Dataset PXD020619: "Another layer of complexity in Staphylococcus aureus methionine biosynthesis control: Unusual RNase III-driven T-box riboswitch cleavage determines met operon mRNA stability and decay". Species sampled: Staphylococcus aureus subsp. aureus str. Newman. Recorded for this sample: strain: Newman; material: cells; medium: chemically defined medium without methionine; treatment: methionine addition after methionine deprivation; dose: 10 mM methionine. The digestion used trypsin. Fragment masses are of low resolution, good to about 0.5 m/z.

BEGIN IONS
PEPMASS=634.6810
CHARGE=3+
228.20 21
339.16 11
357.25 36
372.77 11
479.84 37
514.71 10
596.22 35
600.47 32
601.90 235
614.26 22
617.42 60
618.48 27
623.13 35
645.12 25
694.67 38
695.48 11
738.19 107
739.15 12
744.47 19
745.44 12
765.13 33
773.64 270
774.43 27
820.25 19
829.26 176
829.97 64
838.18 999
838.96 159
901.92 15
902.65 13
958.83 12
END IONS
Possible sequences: {"VKEASVTNDTLNNQIKK": "99%"}
Calculated mass: 1901.0218 Da | Precursor mass error: -0.3 ppm | Intensity explained: 77% | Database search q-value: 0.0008 | Taxon: Staphylococcus aureus
Peak assignments:
- 744.47: y6
- 479.84: y8²⁺
- 645.12: y11²⁺
- 694.67: y12²⁺
- 738.19: y13²⁺
- 773.64: y14²⁺
- 838.18: y15²⁺
- 601.90: y16³⁺
- 228.20: b2
- 357.25: b3
- 614.26: b6
- 829.26: y15-H2O²⁺ or y15-NH3²⁺